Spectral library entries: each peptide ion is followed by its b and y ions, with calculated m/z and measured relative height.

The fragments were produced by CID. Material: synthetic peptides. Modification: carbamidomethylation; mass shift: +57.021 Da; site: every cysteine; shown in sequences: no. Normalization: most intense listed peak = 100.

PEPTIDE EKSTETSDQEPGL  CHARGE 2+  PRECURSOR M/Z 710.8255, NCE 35
258.145	2	b2
286.176	77	y3
345.177	2	b3
382.177	1	b7²⁺
415.219	5	y4
446.225	2	b4
543.277	6	y5
568.241	1	b10²⁺
575.267	13	b5
616.768	3	b11²⁺
645.278	6	b12²⁺
646.304	1	y12²⁺
658.304	19	y6
676.315	8	b6
745.336	19	y7
763.347	6	b7
846.384	24	y8
878.374	13	b8
975.427	4	y9
1006.432	11	b9
1076.474	3	y10
1135.475	100	b10
1163.506	6	y11
1232.528	1	b11

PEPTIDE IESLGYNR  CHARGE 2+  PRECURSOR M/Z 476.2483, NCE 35
175.119	1	y1
243.134	42	b2
289.162	3	y2
311.669	1	y5²⁺
330.166	8	b3
355.185	1	y6²⁺
419.706	1	y7²⁺
443.250	8	b4
452.225	7	y3
500.271	2	b5
509.247	34	y4
622.331	10	y5
663.335	1	b6
709.363	100	y6
777.378	1	b7
838.405	5	y7

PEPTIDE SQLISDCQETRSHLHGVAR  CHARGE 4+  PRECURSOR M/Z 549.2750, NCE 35
173.116	1	y3²⁺
175.119	1	y1
216.098	17	b2
218.134	1	y6³⁺
246.156	1	y2
270.156	1	y5²⁺
326.698	1	y6²⁺
329.182	11	b3
345.224	1	y3
378.548	1	y10³⁺
395.228	1	y7²⁺
402.246	1	y4
421.562	1	y11³⁺
438.744	1	y8²⁺
442.266	5	b4
464.248	1	y12³⁺
516.794	1	y9²⁺
517.592	7	y13³⁺
529.298	1	b5
539.305	1	y5
552.598	1	b14³⁺
555.934	3	y14³⁺
567.318	1	y10²⁺
584.945	69	y15³⁺
598.285	1	b15³⁺
622.639	100	y16³⁺
631.839	1	y11²⁺
644.325	1	b6
650.315	1	b17³⁺
652.389	1	y6
659.806	2	b11²⁺
673.994	1	b18³⁺
695.869	1	y12²⁺
703.020	1	y18³⁺
703.322	1	b12²⁺
771.852	1	b13²⁺
775.884	1	y13²⁺
789.448	1	y7
804.356	1	b7
828.394	1	b14²⁺
833.397	1	y14²⁺
876.913	2	y15²⁺
932.414	1	b8
933.455	1	y16²⁺
1010.487	1	b18²⁺
1061.457	1	b9
1162.505	1	b10
1390.730	1	y12

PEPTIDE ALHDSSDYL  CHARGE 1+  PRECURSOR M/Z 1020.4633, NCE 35
322.187	4	b3
437.214	8	b4
497.224	1	y4
524.246	9	b5
584.256	1	y5
611.278	5	b6
699.283	1	y6
726.305	41	b7
836.342	43	y7
889.369	100	b8
949.426	1	y8

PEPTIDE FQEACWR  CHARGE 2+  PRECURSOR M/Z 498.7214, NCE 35
175.119	2	y1
276.134	42	b2
361.158	6	y5²⁺
361.198	6	y2
405.177	10	b3
425.187	7	y6²⁺
476.214	6	b4
521.229	10	y3
592.266	23	y4
636.245	2	b5
721.309	100	y5
822.324	1	b6
849.367	2	y6

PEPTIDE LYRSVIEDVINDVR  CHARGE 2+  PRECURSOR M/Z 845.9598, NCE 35
274.187	34	y2
277.155	1	b2
389.214	1	y3
431.245	1	b7²⁺
433.256	2	b3
480.243	1	y8²⁺
488.759	1	b8²⁺
503.257	2	y4
520.288	1	b4
536.785	1	y9²⁺
538.293	1	b9²⁺
586.320	1	y10²⁺
616.341	2	y5
619.356	2	b5
707.886	3	y12²⁺
709.370	1	b12²⁺
715.410	37	y6
732.440	4	b6
789.418	2	y13²⁺
830.437	10	y7
861.483	9	b7
959.479	5	y8
976.510	46	b8
1072.563	7	y9
1075.578	4	b9
1171.632	3	y10
1188.662	4	b10
1258.664	10	y11
1302.705	2	b11
1414.765	1	y12
1417.732	100	b12
1516.801	5	b13

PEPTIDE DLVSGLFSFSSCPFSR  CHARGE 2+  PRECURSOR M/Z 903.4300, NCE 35
262.151	4	y2
328.187	4	b3
409.219	6	y3
415.219	3	b4
472.240	4	b5
494.221	1	y8²⁺
506.272	100	y4
585.324	21	b6
666.303	54	y5
696.324	2	y12²⁺
732.393	34	b7
739.840	29	y13²⁺
753.335	44	y6
789.375	15	y14²⁺
819.425	22	b8
840.367	71	y7
845.917	1	y15²⁺
966.493	22	b9
987.435	39	y8
1053.525	24	b10
1074.467	69	y9
1140.557	12	b11
1221.536	50	y10
1300.588	31	b12
1334.620	6	y11
1391.641	7	y12
1397.641	3	b13
1478.673	13	y13
1544.709	6	b14
1577.742	1	y14
1631.741	5	b15